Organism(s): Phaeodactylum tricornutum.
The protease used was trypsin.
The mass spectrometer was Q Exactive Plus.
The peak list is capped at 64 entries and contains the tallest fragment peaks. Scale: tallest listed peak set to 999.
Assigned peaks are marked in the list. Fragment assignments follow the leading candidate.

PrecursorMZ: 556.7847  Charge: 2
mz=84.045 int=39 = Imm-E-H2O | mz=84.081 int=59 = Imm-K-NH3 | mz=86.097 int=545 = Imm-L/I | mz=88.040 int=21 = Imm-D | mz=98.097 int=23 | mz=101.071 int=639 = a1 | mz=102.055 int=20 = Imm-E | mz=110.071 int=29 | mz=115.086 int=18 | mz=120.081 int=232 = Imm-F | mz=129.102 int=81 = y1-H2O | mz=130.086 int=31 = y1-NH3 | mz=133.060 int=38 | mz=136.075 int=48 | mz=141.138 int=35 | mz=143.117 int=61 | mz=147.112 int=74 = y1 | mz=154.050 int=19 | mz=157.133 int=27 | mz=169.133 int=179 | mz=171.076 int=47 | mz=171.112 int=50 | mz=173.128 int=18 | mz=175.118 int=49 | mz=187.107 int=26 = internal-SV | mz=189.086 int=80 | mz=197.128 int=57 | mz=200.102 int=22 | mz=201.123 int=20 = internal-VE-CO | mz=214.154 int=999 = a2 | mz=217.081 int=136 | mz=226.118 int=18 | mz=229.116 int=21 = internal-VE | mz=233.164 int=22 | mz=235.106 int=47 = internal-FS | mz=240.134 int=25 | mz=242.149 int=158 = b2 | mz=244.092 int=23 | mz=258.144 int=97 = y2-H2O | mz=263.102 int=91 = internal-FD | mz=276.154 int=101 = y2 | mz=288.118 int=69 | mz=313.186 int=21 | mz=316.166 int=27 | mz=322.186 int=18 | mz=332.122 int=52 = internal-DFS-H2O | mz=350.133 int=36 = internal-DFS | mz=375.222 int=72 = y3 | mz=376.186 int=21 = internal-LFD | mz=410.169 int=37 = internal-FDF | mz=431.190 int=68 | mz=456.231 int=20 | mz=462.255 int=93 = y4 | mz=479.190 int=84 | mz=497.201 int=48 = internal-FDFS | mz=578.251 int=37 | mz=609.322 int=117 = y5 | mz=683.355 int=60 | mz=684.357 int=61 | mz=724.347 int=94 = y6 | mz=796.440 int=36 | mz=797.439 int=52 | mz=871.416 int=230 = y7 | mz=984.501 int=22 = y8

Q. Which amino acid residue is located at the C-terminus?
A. That is lysine (K).

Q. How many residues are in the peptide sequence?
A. 9 residues long.

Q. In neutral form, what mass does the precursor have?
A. By the relation M = (m/z − 1.00728) × 2, M is 1111.555 Da.

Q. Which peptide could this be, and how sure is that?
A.
1. [Carbamidomethyl]-ALFDFSVEK	0.85

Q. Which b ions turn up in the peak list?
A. b2.